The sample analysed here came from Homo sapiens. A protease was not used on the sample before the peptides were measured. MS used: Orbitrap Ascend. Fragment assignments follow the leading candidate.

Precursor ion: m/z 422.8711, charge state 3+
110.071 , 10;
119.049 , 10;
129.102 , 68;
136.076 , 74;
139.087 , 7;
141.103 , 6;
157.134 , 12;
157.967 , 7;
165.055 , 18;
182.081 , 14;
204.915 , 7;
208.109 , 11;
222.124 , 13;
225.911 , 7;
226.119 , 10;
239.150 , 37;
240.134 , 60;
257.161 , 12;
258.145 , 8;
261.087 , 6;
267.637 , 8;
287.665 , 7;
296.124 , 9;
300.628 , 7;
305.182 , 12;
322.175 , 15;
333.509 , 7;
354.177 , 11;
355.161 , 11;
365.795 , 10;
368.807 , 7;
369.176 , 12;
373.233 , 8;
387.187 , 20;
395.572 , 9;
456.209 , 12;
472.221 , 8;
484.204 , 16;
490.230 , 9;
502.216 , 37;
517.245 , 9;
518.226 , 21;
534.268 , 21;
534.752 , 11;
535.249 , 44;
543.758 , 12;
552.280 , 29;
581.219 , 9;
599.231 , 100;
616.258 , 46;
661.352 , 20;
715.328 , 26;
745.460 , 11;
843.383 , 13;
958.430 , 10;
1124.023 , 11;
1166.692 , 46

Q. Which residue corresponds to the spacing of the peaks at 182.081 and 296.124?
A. That is a gap of 114.043, so it matches asparagine (N) (residue mass 114.043).

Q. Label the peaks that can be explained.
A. {"599.231": "b5-NH3", "136.076": "immonium Y", "240.134": "b2-H2O", "616.258": "b5", "535.249": "y4-NH3", "502.216": "b4", "552.280": "y4", "715.328": "b6", "534.268": "y4-H2O", "387.187": "b3", "484.204": "b4-H2O", "182.081": "y1", "843.383": "b7", "257.161": "QK internal", "369.176": "b3-H2O", "534.752": "b9-NH3++", "296.124": "y2", "258.145": "b2"}

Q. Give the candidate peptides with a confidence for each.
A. KEEDNVQKNY
Match confidence: 99%